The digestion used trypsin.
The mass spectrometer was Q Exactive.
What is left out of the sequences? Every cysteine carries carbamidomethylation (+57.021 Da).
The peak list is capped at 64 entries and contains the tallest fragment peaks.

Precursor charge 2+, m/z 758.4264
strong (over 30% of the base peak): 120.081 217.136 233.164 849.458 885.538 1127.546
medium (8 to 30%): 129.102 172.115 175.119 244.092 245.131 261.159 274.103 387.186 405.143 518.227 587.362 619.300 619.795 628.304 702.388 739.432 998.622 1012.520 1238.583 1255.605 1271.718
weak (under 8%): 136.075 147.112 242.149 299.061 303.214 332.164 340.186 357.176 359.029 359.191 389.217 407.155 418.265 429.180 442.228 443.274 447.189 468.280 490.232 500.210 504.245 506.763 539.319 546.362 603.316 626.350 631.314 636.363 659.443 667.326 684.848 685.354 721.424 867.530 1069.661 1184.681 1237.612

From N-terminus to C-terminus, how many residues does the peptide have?
It contains 14 residues.

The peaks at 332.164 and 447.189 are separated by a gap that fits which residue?
Between the peaks lies a gap of 115.025, matching aspartate (D), for which the residue mass is 115.027.

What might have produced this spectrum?
- MISDAIPELKASIK 99%

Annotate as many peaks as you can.
y(8)	885.538
a(2)	217.136
y(12)	1271.718
b(5)	518.227
b(2)	245.131
SDA internal	274.103
ISDA internal	387.186
y(1)-18	129.102
y(9)	998.622
a(5)	490.232
y(10)	1069.661
b(4)	447.189
y(8)^2	443.274
y(12)^2	636.363
y(6)	659.443
PELK internal	468.280
y(11)	1184.681
y(4)	418.265
IPE internal	340.186
y(5)	546.362
PELKAS internal	626.350
y(8)-18	867.530
PELKA internal	539.319
b(3)	332.164
y(1)	147.112
b(6)	631.314
a(6)	603.316
b(4)-18	429.180
Likely interfering peptide: FLQDYFDGNLKR, 2+, precursor 758.38. Ions: y(1) 175.119, b(2) 261.159, y(2) 303.214, b(3) 389.217, b(4) 504.245, y(5) 587.362, y(6) 702.388, y(7) 849.458, y(8) 1012.520, y(9) 1127.546, y(10) 1255.605